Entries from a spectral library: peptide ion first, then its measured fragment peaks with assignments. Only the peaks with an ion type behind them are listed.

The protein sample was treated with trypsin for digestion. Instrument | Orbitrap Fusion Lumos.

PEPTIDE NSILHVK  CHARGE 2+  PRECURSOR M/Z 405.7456
mz=110.071 int=919 [immonium H]
mz=129.102 int=519 [y1-18]
mz=130.086 int=349 [y1-17]
mz=147.113 int=441 [y1]
mz=174.087 int=523 [a2]
mz=184.071 int=111 [b2-18]
mz=202.082 int=303 [b2]
mz=209.139 int=250 [int HV-28]
mz=223.154 int=118 [int LH-28]
mz=237.134 int=574 [int HV]
mz=246.181 int=377 [y2]
mz=251.150 int=751 [int LH]
mz=297.154 int=99 [b3-18]
mz=315.166 int=107 [b3]
mz=350.218 int=516 [int LHV]
mz=364.233 int=483 [int ILH]
mz=383.239 int=664 [y3]
mz=451.266 int=209 [int SILH]
mz=496.323 int=999 [y4]
mz=609.408 int=522 [y5]
mz=696.437 int=380 [y6]
Certainty: 0.99

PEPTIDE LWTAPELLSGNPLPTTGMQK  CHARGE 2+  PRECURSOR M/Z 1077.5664
mz=159.091 int=46 [immonium W]
mz=199.107 int=45 [int PT]
mz=227.102 int=181 [int PE]
mz=258.144 int=38 [y2-17]
mz=272.176 int=168 [a2]
mz=298.141 int=35 [int APE]
mz=300.170 int=275 [b2]
mz=340.186 int=255 [int PEL]
mz=383.206 int=198 [b3-18]
mz=401.217 int=106 [b3]
mz=453.273 int=82 [int PELL]
mz=454.248 int=59 [b4-18]
mz=463.233 int=90 [y4]
mz=540.305 int=39 [int PELLS]
mz=564.282 int=126 [y5]
mz=616.271 int=88 [int PTTGMQ]
mz=665.333 int=33 [y6]
mz=698.353 int=38 [b6]
mz=744.363 int=98 [y7-18]
mz=762.380 int=999 [y7]
mz=972.514 int=500 [y9]
mz=1086.556 int=35 [y10]
mz=1143.573 int=82 [y11]
mz=1230.617 int=260 [y12]
mz=1343.697 int=124 [y13]
mz=1682.875 int=149 [y16]
Certainty: 0.99

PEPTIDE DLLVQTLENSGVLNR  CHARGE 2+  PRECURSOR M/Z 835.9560
mz=175.119 int=119 [y1]
mz=185.165 int=82 [int LV-28]
mz=201.123 int=460 [a2]
mz=213.159 int=56 [int LV]
mz=228.134 int=84 [int VQ]
mz=229.118 int=974 [b2]
mz=272.134 int=51 [y2-17]
mz=289.161 int=99 [y2]
mz=311.170 int=36 [int VQT-18]
mz=329.182 int=40 [int VQT]
mz=342.201 int=839 [b3]
mz=357.173 int=42 [int LEN]
mz=402.245 int=205 [y3]
mz=441.269 int=146 [b4]
mz=501.313 int=39 [y4]
mz=558.336 int=143 [y5]
mz=645.366 int=165 [y6]
mz=742.385 int=57 [y7-17]
mz=759.409 int=408 [y7]
mz=870.440 int=50 [y8-18]
mz=871.426 int=69 [y8-17]
mz=888.452 int=628 [y8]
mz=1001.534 int=540 [y9]
mz=1084.571 int=54 [y10-18]
mz=1085.561 int=84 [y10-17]
mz=1102.582 int=958 [y10]
mz=1212.630 int=260 [y11-18]
mz=1213.619 int=370 [y11-17]
mz=1230.641 int=999 [y11]
mz=1311.693 int=73 [y12-18]
mz=1329.709 int=372 [y12]
mz=1442.793 int=38 [y13]
Certainty: 0.99

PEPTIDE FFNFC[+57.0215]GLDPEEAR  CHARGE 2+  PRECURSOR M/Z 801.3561
mz=120.081 int=366 [immonium F]
mz=175.119 int=79 [y1]
mz=227.102 int=19 [int PE]
mz=234.123 int=79 [int FN-28]
mz=246.156 int=110 [y2]
mz=262.118 int=97 [int FN]
mz=267.148 int=308 [a2]
mz=295.143 int=145 [b2]
mz=308.105 int=18 [int FC[+57.0215]]
mz=331.141 int=21 [int C[+57.0215]GL]
mz=356.144 int=26 [int PEE]
mz=375.201 int=46 [y3]
mz=409.185 int=167 [b3]
mz=422.147 int=18 [int NFC[+57.0215]]
mz=446.171 int=19 [int C[+57.0215]GLD]
mz=556.258 int=28 [b4]
mz=583.282 int=21 [y5-18]
mz=584.262 int=50 [y5-17]
mz=601.292 int=999 [y5]
mz=716.314 int=111 [y6]
mz=829.406 int=43 [y7]
mz=886.425 int=308 [y8]
mz=1029.424 int=21 [y9-17]
mz=1046.457 int=218 [y9]
mz=1193.517 int=144 [y10]
mz=1307.569 int=116 [y11]
Certainty: 0.99